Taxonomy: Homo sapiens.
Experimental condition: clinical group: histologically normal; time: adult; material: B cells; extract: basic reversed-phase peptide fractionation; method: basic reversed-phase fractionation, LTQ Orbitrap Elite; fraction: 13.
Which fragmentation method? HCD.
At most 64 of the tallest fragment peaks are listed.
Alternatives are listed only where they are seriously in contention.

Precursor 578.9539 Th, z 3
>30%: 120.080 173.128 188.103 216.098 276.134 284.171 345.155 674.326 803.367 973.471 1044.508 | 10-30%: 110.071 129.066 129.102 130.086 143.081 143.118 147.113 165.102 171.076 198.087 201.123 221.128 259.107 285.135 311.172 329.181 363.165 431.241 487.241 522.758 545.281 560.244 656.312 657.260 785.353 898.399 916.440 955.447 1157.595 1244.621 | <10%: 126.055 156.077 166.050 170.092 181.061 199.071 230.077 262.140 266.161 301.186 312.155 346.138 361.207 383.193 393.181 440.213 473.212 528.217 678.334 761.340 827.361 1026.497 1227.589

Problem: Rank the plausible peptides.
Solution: NTFQSIAGLEENFHK, probability 99%

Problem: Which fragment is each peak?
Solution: {"120.08": "imm(F)", "1044.51": "y9", "973.47": "y8", "188.10": "a2", "803.37": "y6", "284.17": "y2", "216.10": "b2", "276.13": "internal FQ", "674.33": "y5", "173.13": "internal SI-CO", "345.16": "b3-H2O", "1244.62": "y11", "363.17": "b3", "198.09": "b2-H2O", "147.11": "y1", "545.28": "y4", "201.12": "internal SI", "431.24": "y3", "656.31": "y5-H2O", "1157.60": "y10", "785.35": "y6-H2O", "522.76": "y9++", "110.07": "imm(H)", "129.07": "internal AG", "311.17": "internal QSI-H2O", "285.14": "internal FH", "560.24": "b5-H2O", "129.10": "y1-H2O", "329.18": "internal QSI", "130.09": "y1-NH3", "487.24": "y8++", "199.07": "b2-NH3", "266.16": "y2-H2O", "393.18": "y6-H2O++", "678.33": "y12-NH3++", "528.22": "internal ENFH", "346.14": "b3-NH3", "473.21": "b4-H2O", "1026.50": "y9-H2O", "1227.59": "y11-NH3"}

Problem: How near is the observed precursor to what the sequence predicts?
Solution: With a calculated m/z of 578.9530, the error comes to +1.5 ppm.

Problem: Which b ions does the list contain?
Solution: b2 and b3.

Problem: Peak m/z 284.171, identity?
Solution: The peak at m/z 284.171 is the ion y2, which here means the last 2 residues (HK), charge 1+.